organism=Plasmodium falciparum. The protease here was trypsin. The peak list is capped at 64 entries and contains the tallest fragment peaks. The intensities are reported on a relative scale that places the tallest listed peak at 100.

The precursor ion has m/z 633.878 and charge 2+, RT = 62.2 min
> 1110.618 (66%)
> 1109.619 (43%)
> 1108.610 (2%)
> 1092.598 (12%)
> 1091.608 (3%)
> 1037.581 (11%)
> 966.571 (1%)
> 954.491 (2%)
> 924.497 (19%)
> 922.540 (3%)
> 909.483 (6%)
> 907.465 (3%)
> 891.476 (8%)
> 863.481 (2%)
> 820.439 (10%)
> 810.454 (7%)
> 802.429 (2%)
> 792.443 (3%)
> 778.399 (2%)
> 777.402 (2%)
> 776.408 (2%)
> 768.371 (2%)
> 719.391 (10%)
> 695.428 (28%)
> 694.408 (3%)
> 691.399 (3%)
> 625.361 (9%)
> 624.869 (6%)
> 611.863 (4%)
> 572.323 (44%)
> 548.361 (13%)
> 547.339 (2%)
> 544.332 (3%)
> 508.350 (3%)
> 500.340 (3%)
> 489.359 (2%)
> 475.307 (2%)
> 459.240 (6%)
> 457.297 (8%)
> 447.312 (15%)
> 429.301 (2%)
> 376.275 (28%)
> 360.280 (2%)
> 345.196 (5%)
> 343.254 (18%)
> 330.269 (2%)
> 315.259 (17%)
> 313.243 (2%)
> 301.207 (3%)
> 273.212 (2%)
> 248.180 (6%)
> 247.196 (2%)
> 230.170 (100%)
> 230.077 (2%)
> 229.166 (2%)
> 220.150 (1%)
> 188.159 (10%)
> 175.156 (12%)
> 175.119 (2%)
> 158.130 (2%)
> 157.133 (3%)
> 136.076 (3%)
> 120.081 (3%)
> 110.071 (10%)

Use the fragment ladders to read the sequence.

Since the precursor at m/z 633.878 has charge 2+, its neutral mass is 1265.741 Da.

y ladder from the C-terminus, baseline water + proton = 19.018:
y1 376.275: +357.257 = K(+229.16)
y2 447.312: +71.037 = A
y3 548.361: +101.049 = T
y4 695.428: +147.067 = F
y5 810.454: +115.026 = D
y6 924.497: +114.043 = N
Last y ion to MH+: 342.25 = L/I with the terminal +229.16

b series, reading in from the N-terminus, initial value a proton (1.007):
b1 343.254: +342.247 = L/I with the terminal +229.16
b2 457.297: +114.043 = N
b3 572.323: +115.026 = D
b4 719.391: +147.068 = F
b5 820.439: +101.048 = T
b6 891.476: +71.037 = A
From the last b ion up to MH+ less water: 357.26 = K(+229.16)

Calculated mass 1265.739 Da; matched peptide [TMT6plex]-INDFTAK[TMT6plex]. The steps do not tell L from I, so the letters chosen there are not shown by the ladders.

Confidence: confident
What each peak is: imm F at 120.081, internal ND at 230.077, tag ion at 230.170, a_1+ at 315.259, b_1+ at 343.254, y_1+ at 376.275, a_2+ at 429.301, y_2+ at 447.312, b_2+ at 457.297, a_3+ at 544.332, y_3+ at 548.361, b_3+ at 572.323, prec-H2O++ at 624.869, prec-NH3++ at 625.361, a_4+ at 691.399, y_4+ at 695.428, b_4+ at 719.391, y_5-H2O+ at 792.443, b_5-H2O+ at 802.429, y_5+ at 810.454, b_5+ at 820.439, a_6+ at 863.481, b_6+ at 891.476, y_6-NH3+ at 907.465, y_6+ at 924.497